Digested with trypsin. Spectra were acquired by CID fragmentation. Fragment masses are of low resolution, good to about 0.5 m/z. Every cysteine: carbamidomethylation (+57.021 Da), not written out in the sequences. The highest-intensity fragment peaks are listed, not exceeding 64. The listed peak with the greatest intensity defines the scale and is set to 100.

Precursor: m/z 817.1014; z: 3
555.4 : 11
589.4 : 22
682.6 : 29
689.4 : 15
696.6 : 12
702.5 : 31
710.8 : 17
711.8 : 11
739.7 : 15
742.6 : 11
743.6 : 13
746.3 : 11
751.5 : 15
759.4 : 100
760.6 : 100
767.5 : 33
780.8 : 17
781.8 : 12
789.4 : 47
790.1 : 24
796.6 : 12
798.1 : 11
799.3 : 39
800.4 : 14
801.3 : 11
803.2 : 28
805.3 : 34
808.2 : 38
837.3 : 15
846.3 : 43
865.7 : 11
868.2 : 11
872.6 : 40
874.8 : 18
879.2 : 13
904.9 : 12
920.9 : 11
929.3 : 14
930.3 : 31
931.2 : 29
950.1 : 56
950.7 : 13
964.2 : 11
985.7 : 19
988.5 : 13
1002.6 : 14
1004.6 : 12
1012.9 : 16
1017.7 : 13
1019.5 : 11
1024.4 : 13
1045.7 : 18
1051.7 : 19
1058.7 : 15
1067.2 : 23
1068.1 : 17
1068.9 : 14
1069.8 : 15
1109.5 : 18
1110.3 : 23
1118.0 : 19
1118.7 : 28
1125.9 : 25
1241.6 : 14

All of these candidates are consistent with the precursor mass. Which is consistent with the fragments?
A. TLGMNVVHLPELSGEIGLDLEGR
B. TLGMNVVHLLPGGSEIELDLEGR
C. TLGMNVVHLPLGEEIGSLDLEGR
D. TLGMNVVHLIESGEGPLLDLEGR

Candidate A. Matching b and y ions: 17 for A, 12 for B, 14 for C and 11 for D.

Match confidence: 0.90
Peak assignments: 589.4 (y5), 702.5 (y6 +L), 759.4 (y7 +G), 872.6 (y8 +I), 1058.7 (y10 +GE), 799.3 (y15 2+), 868.2 (y16 2+ +H), 1024.4 (y19 2+ +NVV), 1118.0 (y21 2+ +GM), 696.6 (b13 2+), 789.4 (b15 2+ +GE), 846.3 (b16 2+ +I), 874.8 (b17 2+ +G)